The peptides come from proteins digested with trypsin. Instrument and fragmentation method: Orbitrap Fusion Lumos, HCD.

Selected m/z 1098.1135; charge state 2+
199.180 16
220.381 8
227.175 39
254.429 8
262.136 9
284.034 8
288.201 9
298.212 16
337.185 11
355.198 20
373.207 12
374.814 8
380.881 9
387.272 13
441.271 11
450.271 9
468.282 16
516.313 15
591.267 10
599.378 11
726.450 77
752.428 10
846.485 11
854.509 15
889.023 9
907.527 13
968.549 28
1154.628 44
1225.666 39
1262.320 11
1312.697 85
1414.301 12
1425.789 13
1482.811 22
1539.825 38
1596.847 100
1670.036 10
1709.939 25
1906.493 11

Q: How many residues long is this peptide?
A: It has 21 residues.

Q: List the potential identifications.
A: ILASTLGGGLSAWNQPIEVIR (prob. 99%)

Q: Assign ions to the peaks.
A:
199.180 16 a2
220.381 8 n/a
227.175 39 b2
254.429 8 n/a
262.136 9 n/a
284.034 8 n/a
288.201 9 y2
298.212 16 b3
337.185 11 n/a
355.198 20 n/a
373.207 12 int. LAST
374.814 8 n/a
380.881 9 n/a
387.272 13 y3
441.271 11 n/a
450.271 9 n/a
468.282 16 b5-H2O
516.313 15 y4
591.267 10 n/a
599.378 11 b6
726.450 77 y6
752.428 10 b9-H2O
846.485 11 n/a
854.509 15 y7
889.023 9 n/a
907.527 13 n/a
968.549 28 y8
1154.628 44 y9
1225.666 39 y10
1262.320 11 n/a
1312.697 85 y11
1414.301 12 n/a
1425.789 13 y12
1482.811 22 y13
1539.825 38 y14
1596.847 100 y15
1670.036 10 n/a
1709.939 25 y16
1906.493 11 n/a

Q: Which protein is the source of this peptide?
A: Putative mitochondrial carrier protein (CTHT_0008520, G0S028, Chaetomium thermophilum), residues 220 to 240.

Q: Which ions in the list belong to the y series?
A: y2, y3, y4, y6, y7, y8, y9, y10, y11, y12, y13, y14, y15 and y16.

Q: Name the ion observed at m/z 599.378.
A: The ion at m/z 599.378 is b6, corresponding to the first 6 residues (ILASTL), charge 1+.